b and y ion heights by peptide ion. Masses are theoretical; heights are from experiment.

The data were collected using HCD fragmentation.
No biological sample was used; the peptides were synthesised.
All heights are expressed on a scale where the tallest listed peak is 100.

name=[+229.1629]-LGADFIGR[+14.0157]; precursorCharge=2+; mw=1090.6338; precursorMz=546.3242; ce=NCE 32
<p m="189.135" h="42.99"/> [y1]
<p m="246.156" h="5.00"/> [y2]
<p m="343.254" h="32.01"/> [b1]
<p m="359.240" h="3.00"/> [y3]
<p m="400.276" h="7.00"/> [b2]
<p m="471.313" h="6.00"/> [b3]
<p m="506.309" h="87.99"/> [y4]
<p m="586.340" h="100.00"/> [b4]
<p m="621.336" h="6.00"/> [y5]
<p m="692.373" h="3.00"/> [y6]
<p m="733.408" h="32.01"/> [b5]
<p m="749.394" h="29.00"/> [y7]
<p m="846.492" h="15.00"/> [b6]
<p m="903.514" h="17.00"/> [b7]
$$$$

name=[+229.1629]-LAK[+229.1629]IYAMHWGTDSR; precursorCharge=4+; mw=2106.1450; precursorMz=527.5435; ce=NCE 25
<p m="175.119" h="3.00"/> [y1]
<p m="262.151" h="73.00"/> [y2]
<p m="343.254" h="1.00"/> [b1]
<p m="361.167" h="7.00"/> [y6 2+]
<p m="377.178" h="1.00"/> [y3]
<p m="429.696" h="10.00"/> [y7 2+]
<p m="442.820" h="3.00"/> [b4 2+]
<p m="462.949" h="33.01"/> [b8 3+]
<p m="478.226" h="3.00"/> [y4]
<p m="524.352" h="3.00"/> [b5 2+]
<p m="524.976" h="21.00"/> [b9 3+]
<p m="535.247" h="31.01"/> [y5]
<p m="543.983" h="8.00"/> [b10 3+]
<p m="559.871" h="17.00"/> [b6 2+]
<p m="577.665" h="1.00"/> [b11 3+]
<p m="616.008" h="100.00"/> [b12 3+]
<p m="625.391" h="49.00"/> [b7 2+]
<p m="693.920" h="20.00"/> [b8 2+]
<p m="721.326" h="21.00"/> [y6]
<p m="858.385" h="1.00"/> [y7]
$$$$

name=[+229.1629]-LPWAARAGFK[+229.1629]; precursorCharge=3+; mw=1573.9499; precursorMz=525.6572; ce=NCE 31
<p m="262.176" h="2.00"/> [y2 2+]
<p m="290.686" h="2.00"/> [y3 2+]
<p m="343.254" h="52.98"/> [b1]
<p m="376.276" h="13.00"/> [y1]
<p m="404.256" h="1.00"/> [y5 2+]
<p m="439.774" h="2.00"/> [y6 2+]
<p m="440.307" h="1.00"/> [b2]
<p m="462.784" h="17.00"/> [b6 2+]
<p m="475.293" h="2.00"/> [y7 2+]
<p m="498.303" h="2.00"/> [b7 2+]
<p m="523.344" h="6.00"/> [y2]
<p m="580.366" h="18.99"/> [y3]
<p m="600.348" h="2.00"/> [b9 2+]
<p m="616.859" h="100.00"/> [y9 2+]
<p m="626.386" h="10.00"/> [b3]
<p m="651.403" h="22.00"/> [y4]
<p m="697.423" h="13.00"/> [b4]
<p m="768.461" h="5.00"/> [b5]
$$$$

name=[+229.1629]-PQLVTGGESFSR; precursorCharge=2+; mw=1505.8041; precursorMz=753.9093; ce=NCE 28
<p m="175.119" h="70.02"/> [y1]
<p m="262.151" h="10.00"/> [y2]
<p m="409.219" h="9.00"/> [y3]
<p m="455.282" h="66.99"/> [b2]
<p m="496.251" h="100.00"/> [y4]
<p m="568.366" h="81.98"/> [b3]
<p m="667.434" h="99.02"/> [b4]
<p m="682.315" h="7.00"/> [y6]
<p m="739.337" h="32.01"/> [y7]
<p m="768.482" h="52.98"/> [b5]
<p m="825.503" h="8.00"/> [b6]
<p m="840.385" h="75.98"/> [y8]
<p m="882.525" h="18.01"/> [b7]
<p m="939.453" h="62.99"/> [y9]
<p m="1011.567" h="68.02"/> [b8]
<p m="1052.537" h="30.00"/> [y10]
<p m="1098.599" h="29.00"/> [b9]
<p m="1180.596" h="17.00"/> [y11]
<p m="1245.668" h="15.00"/> [b10]
<p m="1332.700" h="22.00"/> [b11]
$$$$

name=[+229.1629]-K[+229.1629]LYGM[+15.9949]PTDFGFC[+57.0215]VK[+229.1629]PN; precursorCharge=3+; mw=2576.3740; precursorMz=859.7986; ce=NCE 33
<p m="230.114" h="59.28"/> [y2]
<p m="294.218" h="11.11"/> [b1 2+]
<p m="350.760" h="12.96"/> [b2 2+]
<p m="432.291" h="29.64"/> [b3 2+]
<p m="460.802" h="42.60"/> [b4 2+]
<p m="534.320" h="72.22"/> [b5 2+]
<p m="582.846" h="3.70"/> [b6 2+]
<p m="587.371" h="55.57"/> [y3]
<p m="633.370" h="18.52"/> [b7 2+]
<p m="686.440" h="27.78"/> [y4]
<p m="690.883" h="100.00"/> [b8 2+]
<p m="700.512" h="14.82"/> [b2]
<p m="755.882" h="12.96"/> [y11 2+]
<p m="764.418" h="40.75"/> [b9 2+]
<p m="792.928" h="31.47"/> [b10 2+]
<p m="846.471" h="44.43"/> [y5]
<p m="863.576" h="12.96"/> [b3]
<p m="866.463" h="11.11"/> [b11 2+]
<p m="920.597" h="22.22"/> [b4]
<p m="946.478" h="9.26"/> [b12 2+]
<p m="993.539" h="16.66"/> [y6]
<p m="996.012" h="3.70"/> [b13 2+]
<p m="1050.560" h="40.75"/> [y7]
<p m="1067.632" h="20.37"/> [b5]
<p m="1174.641" h="5.55"/> [b14 2+]
<p m="1197.629" h="24.07"/> [y8]
<p m="1312.656" h="12.96"/> [y9]
<p m="1413.703" h="1.85"/> [y10]
<p m="1510.756" h="7.41"/> [y11]
$$$$

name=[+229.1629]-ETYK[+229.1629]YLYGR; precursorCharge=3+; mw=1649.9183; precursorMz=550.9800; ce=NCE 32
<p m="175.119" h="37.01"/> [y1]
<p m="232.140" h="5.00"/> [y2]
<p m="359.213" h="16.00"/> [b1]
<p m="395.204" h="9.00"/> [y3]
<p m="460.260" h="8.00"/> [b2]
<p m="490.794" h="46.00"/> [b4 2+]
<p m="508.288" h="7.00"/> [y4]
<p m="514.808" h="5.00"/> [y6 2+]
<p m="572.326" h="66.99"/> [b5 2+]
<p m="596.340" h="13.00"/> [y7 2+]
<p m="623.324" h="5.00"/> [b3]
<p m="628.868" h="100.00"/> [b6 2+]
<p m="646.864" h="47.00"/> [y8 2+]
<p m="671.351" h="11.00"/> [y5]
<p m="710.400" h="49.00"/> [b7 2+]
<p m="738.911" h="66.99"/> [b8 2+]
$$$$

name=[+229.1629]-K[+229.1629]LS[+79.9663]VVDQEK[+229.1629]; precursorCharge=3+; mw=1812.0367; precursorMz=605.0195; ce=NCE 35
<p m="294.218" h="27.00"/> [b1 2+]
<p m="350.760" h="26.00"/> [b2 2+]
<p m="376.276" h="100.00"/> [y1]
<p m="505.318" h="30.00"/> [y2]
<p m="533.327" h="18.99"/> [b5 2+]
<p m="587.428" h="7.00"/> [b1]
<p m="590.841" h="28.00"/> [b6 2+]
<p m="633.377" h="83.01"/> [y3]
<p m="719.391" h="6.00"/> [b8 2+]
<p m="748.404" h="70.02"/> [y4]
<p m="847.472" h="26.00"/> [y5]
<p m="946.541" h="20.00"/> [y6]
$$$$

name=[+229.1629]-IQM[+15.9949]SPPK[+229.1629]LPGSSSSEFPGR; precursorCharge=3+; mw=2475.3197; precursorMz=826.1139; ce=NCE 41
<p m="175.119" h="45.00"/> [y1]
<p m="232.140" h="7.00"/> [y2]
<p m="329.193" h="50.00"/> [y3]
<p m="343.254" h="93.99"/> [b1]
<p m="471.313" h="72.02"/> [b2]
<p m="476.262" h="75.98"/> [y4]
<p m="554.257" h="5.00"/> [y11 2+]
<p m="605.304" h="5.00"/> [y5]
<p m="618.348" h="8.00"/> [b3]
<p m="628.875" h="10.00"/> [b7 2+]
<p m="685.418" h="6.00"/> [b8 2+]
<p m="692.336" h="8.00"/> [y6]
<p m="705.380" h="8.00"/> [b4]
<p m="779.368" h="11.00"/> [y7]
<p m="789.428" h="7.00"/> [y13 2+]
<p m="837.954" h="26.00"/> [y14 2+]
<p m="866.400" h="9.00"/> [y8]
<p m="886.481" h="50.00"/> [y15 2+]
<p m="929.997" h="10.00"/> [y16 2+]
<p m="953.432" h="8.00"/> [y9]
<p m="1010.454" h="11.00"/> [y10]
<p m="1107.506" h="100.00"/> [y11]
<p m="1220.591" h="13.00"/> [y12]
$$$$

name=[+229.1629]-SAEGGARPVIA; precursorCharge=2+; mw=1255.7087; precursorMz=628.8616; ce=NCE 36
<p m="203.139" h="16.00"/> [y2]
<p m="317.202" h="20.00"/> [b1]
<p m="388.239" h="14.00"/> [b2]
<p m="399.260" h="13.00"/> [y4]
<p m="429.735" h="100.00"/> [b7 2+]
<p m="517.282" h="32.01"/> [b3]
<p m="527.796" h="24.00"/> [b9 2+]
<p m="574.303" h="7.00"/> [b4]
<p m="584.338" h="42.99"/> [b10 2+]
<p m="631.325" h="18.99"/> [b5]
<p m="702.362" h="18.01"/> [b6]
<p m="740.441" h="36.01"/> [y8]
<p m="869.484" h="14.00"/> [y9]
<p m="940.521" h="20.00"/> [y10]
$$$$

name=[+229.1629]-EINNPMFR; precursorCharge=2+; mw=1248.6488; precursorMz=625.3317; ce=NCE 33
<p m="175.119" h="49.00"/> [y1]
<p m="322.187" h="5.00"/> [y2]
<p m="359.213" h="46.00"/> [b1]
<p m="472.297" h="18.01"/> [b2]
<p m="550.281" h="25.00"/> [y4]
<p m="586.340" h="28.00"/> [b3]
<p m="664.324" h="9.00"/> [y5]
<p m="700.383" h="100.00"/> [b4]
<p m="778.366" h="18.01"/> [y6]
<p m="797.435" h="6.00"/> [b5]
<p m="891.451" h="42.99"/> [y7]
<p m="928.476" h="37.01"/> [b6]
<p m="1075.544" h="17.00"/> [b7]
$$$$